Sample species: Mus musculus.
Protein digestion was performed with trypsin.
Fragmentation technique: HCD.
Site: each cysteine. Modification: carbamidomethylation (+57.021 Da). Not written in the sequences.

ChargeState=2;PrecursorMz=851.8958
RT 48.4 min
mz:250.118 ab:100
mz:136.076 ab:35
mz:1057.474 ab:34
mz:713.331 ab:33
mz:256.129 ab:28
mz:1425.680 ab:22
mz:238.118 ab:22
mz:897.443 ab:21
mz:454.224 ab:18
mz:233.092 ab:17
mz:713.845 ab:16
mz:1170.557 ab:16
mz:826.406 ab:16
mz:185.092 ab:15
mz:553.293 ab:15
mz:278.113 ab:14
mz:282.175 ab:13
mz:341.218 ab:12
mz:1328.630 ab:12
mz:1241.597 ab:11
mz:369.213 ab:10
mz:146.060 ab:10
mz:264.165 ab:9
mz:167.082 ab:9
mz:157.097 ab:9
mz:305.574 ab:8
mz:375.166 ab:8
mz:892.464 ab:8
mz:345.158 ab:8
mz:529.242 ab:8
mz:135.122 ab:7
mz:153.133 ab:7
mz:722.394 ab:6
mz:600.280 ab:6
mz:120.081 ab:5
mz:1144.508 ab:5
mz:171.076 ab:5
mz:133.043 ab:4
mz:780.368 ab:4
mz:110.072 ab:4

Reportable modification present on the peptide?
Yes. What should be reported: a heavy SILAC label on K15.

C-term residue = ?
The residue is lysine (K).

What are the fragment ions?
250.118,a_2
136.076,immonium Y
1057.474,y_9
256.129,internal-PSA
1425.680,y_13
238.118,internal-PSA-H2O
897.443,y_8
454.224,y_4
1170.557,y_10
826.406,y_7
185.092,internal-PS
553.293,y_5
278.113,b_2
282.175,y_2
1328.630,y_12
1241.597,y_11
369.213,internal-PSAL
264.165,y_2-H2O
167.082,internal-PS-H2O
157.097,internal-VG
375.166,b_3
345.158,internal-ALC
529.242,y_9^2
135.122,y_1-H2O
153.133,y_1
600.280,internal-PSALCA
133.043,immonium C(cam)

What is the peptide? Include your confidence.
NYPSALCALCVGDEK[Label:13C(6)]
Estimated confidence: 0.99

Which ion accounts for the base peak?
Ion: a_2. m/z: 250.118. Corresponds to the first 2 residues (NY), charge 1+, minus CO.

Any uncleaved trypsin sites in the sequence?
No.

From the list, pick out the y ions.
y1, y2, y4, y5, y7, y8, y9, y10, y11, y12 and y13.